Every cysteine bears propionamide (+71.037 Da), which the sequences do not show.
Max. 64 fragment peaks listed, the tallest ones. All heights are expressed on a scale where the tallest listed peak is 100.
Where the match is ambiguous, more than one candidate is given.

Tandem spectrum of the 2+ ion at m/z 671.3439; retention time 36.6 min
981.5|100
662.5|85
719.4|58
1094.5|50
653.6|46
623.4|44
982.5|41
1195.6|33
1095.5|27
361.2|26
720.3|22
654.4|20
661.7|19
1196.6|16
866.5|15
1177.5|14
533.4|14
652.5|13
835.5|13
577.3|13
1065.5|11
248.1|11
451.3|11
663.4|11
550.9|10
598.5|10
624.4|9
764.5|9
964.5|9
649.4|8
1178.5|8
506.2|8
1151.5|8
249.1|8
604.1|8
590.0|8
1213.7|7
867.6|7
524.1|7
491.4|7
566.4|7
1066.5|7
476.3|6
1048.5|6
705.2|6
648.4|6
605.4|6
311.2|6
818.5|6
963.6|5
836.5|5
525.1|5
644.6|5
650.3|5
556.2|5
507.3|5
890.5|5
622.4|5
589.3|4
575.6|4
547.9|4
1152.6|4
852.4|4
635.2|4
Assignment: YIGRNDFDLTK
Match confidence: 0.99
Mods: none
Calculated monoisotopic mass: 1340.6725 Da
Precursor error: +0.6 ppm
Share of listed intensity explained: 64%
Cleavages seen: 7 of 10
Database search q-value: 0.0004
Measured neutral mass: 1340.673 Da
Fragment matches:
y2	248.1
y3	361.2
y4	476.3
y9^2	533.4
b10^2	598.5
y5-H2O	605.4
y5	623.4
y5 iso1	624.4
prec-H2O^2	662.5
b6	719.4
y7-NH3	835.5
y7-NH3 iso1	836.5
y7	852.4
b7	866.5
b7 iso1	867.6
b8-NH3	964.5
b8	981.5
b8 iso1	982.5
y9-NH3	1048.5
y9	1065.5
b9	1094.5
b9 iso1	1095.5
b10-H2O	1177.5
b10	1195.6
b10 iso1	1196.6

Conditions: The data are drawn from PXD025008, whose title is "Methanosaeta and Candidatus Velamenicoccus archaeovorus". Enzyme: trypsin. Spectra were acquired by CID fragmentation; the instrument was LTQ Orbitrap Velos. Fragment masses are of low resolution, good to about 0.5 m/z.